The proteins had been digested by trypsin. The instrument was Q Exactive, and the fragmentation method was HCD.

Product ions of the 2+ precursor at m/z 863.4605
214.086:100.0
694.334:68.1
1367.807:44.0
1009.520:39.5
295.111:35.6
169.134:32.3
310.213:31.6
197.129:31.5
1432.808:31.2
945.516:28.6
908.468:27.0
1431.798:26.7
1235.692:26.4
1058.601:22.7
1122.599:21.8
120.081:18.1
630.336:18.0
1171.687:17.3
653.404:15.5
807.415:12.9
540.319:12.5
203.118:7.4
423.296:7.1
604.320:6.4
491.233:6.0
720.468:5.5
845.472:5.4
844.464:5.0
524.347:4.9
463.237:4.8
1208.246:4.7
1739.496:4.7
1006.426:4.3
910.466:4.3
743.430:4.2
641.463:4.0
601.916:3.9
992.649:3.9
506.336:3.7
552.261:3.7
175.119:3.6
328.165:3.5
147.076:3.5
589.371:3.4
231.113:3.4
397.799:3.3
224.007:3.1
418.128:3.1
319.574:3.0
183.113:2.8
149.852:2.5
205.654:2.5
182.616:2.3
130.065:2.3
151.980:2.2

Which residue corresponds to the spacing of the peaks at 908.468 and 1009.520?
The gap comes to 101.052. The residue that fits is threonine (T), residue mass 101.048.

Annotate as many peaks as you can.
175.12 y1 | 694.33 y5 | 807.42 y6 | 908.47 y7 | 1009.52 y8 | 1122.60 y9 | 1235.69 y10 | 1431.80 y12 | 295.11 b2 | 491.23 b4 | 604.32 b5 | 630.34 y5-CH4SO | 844.46 y7-CH4SO | 945.52 y8-CH4SO | 1058.60 y9-CH4SO | 1171.69 y10-CH4SO | 1367.81 y12-CH4SO | 231.11 b2-CH4SO | 328.17 b3-CH4SO | 540.32 b5-CH4SO | 653.40 b6-CH4SO | 463.24 a4 | 310.21 int PVL | 423.30 int PVLL | 524.35 int PVLLT | 120.08 imm(F) | 845.47 y7-CH4SO+i | 1432.81 y12+i

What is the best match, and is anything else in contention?
FM[+15.9949]PVLLTTLPFM[+15.9949]QR
Confidence: 0.99

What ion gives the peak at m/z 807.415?
m/z 807.415 is y6: the last 6 residues (LPFMQR), charge 1+.

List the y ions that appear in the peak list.
y1, y5, y6, y7, y8, y9, y10 and y12.

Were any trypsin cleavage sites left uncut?
None were missed.

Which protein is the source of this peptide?
Peroxiredoxin family protein (THSYN_17320, A0A2K8UAC2), residues 72 to 85.